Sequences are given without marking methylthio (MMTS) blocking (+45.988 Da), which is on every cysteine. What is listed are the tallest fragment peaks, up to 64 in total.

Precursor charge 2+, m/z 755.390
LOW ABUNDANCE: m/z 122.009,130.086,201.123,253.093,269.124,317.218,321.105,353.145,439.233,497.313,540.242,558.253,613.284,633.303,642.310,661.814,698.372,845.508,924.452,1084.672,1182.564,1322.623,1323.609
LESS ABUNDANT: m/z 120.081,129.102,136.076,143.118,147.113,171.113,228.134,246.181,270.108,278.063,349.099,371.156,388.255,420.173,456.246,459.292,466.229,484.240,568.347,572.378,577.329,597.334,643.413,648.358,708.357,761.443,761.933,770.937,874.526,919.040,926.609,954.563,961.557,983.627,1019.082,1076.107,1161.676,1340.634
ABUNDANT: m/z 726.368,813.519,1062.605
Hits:
#1 AGCAVTSLLASELTK (secure)
Modified residues: only the fixed ones
Chemical formula: C63H112N16O22S2
Calculated mass: 1508.7579 Da
Backbone bonds with an ion: 8 of 14
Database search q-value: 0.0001
Measured neutral mass: 1508.765 Da
Order taken from the database: A1-C3, A10-T14
What each peak is: 129.102 [y1-H2O]; 130.086 [y1-NH3]; 147.113 [y1]; 278.063 [b3]; 321.105 [a4]; 349.099 [b4]; 648.358 [y6]; 761.443 [y7]; 874.526 [y8]; 961.557 [y9]; 1062.605 [y10]; 1161.676 [y11]

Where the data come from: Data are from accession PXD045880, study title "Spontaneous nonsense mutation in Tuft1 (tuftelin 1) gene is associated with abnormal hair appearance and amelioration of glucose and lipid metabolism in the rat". Species sampled: Rattus norvegicus. Experimental condition: strain: BXH6 recombinant inbred; material: liver; genotype: Tuft1 nonsense mutant. Proteins were cut into peptides with trypsin. How were the spectra acquired? On Orbitrap Exploris 480, using HCD.